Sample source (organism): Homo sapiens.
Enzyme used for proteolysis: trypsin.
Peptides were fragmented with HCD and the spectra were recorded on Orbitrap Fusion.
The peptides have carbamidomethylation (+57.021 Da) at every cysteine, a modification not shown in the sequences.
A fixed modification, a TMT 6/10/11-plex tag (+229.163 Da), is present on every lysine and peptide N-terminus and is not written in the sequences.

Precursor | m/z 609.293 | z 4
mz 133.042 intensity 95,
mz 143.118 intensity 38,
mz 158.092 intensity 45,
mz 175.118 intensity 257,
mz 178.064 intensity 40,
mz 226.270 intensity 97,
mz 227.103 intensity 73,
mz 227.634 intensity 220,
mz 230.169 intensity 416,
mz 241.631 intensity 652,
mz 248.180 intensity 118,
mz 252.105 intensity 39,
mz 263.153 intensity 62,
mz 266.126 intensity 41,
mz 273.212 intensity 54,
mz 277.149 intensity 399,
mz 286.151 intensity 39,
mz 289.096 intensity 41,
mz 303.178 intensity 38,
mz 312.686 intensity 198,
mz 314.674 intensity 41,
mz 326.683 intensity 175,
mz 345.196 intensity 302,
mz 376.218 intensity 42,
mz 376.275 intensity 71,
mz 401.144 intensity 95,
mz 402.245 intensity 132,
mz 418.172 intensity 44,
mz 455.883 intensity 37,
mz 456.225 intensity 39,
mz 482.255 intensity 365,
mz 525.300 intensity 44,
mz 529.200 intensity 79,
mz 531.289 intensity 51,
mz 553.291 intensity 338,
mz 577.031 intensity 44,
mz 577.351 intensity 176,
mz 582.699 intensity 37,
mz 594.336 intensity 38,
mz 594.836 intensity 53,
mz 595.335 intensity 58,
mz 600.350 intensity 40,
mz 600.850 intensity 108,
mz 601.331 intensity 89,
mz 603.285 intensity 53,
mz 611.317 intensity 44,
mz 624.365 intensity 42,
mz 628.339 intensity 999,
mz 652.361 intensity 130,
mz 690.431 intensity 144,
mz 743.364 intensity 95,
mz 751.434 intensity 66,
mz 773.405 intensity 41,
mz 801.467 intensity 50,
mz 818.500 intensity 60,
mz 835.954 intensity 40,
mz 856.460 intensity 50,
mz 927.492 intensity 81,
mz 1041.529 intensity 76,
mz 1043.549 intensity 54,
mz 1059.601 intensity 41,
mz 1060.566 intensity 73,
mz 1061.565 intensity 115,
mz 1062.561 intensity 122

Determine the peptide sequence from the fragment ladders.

For the precursor at m/z 609.293 in charge state 4+, the neutral mass is 2433.143 Da.

From the C-terminus, the y series, with water plus one proton (19.018) as its origin:
y1 175.118: +156.100 = R
y2 303.178: +128.060 = Q
y3 402.245: +99.067 = V
y4 531.289: +129.044 = E
y5 628.339: +97.050 = P
y6 743.364: +115.025 = D
y8 927.492: +184.128 = a gap consistent with A + L/I
y9 1041.529: +114.037 = N
The whole peptide (MH+) lies 1392.62 above the last y ion, matching a gap of unknown composition

b fragments, read from the N-terminus, starting with one proton (1.007):
b1 345.196: +344.189 = a mass that would fit D, after taking off the terminal +229.16
b2 482.255: +137.059 = H
b3 553.291: +71.036 = A
b4 652.361: +99.070 = V
b5 751.434: +99.073 = V

The complement of y 1041.529 lies 642.19 from b 751.434: a gap of unknown composition

Sequence with mass gaps: [gap 344.189]HAVV[gap 642.19]N[gap 184.128]DPEVQR.

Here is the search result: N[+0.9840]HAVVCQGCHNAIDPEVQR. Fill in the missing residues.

344.189: [+229.1629]-N[+0.9840], 344.190 by calculation
642.19: C[+57.0215]QGC[+57.0215]H, 642.200 by calculation
184.128: AI, 184.121 by calculation
The peptide's calculated mass is 2433.148 Da.

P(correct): 0.99
Annotation:
  133.042 imm(C(cam))
  158.092 y1-NH3+
  175.118 y1+
  227.103 internal PE
  230.169 whole tag
  241.631 b2++
  277.149 b3++
  286.151 y2-NH3+
  289.096 internal CQ
  303.178 y2+
  314.674 y5++
  326.683 b4++
  345.196 b1+
  376.218 b5++
  402.245 y3+
  482.255 b2+
  525.300 a3+
  531.289 y4+
  553.291 b3+
  611.317 y5-NH3+
  624.365 a4+
  628.339 y5+
  652.361 b4+
  743.364 y6+
  751.434 b5+
  927.492 y8+
  1041.529 y9+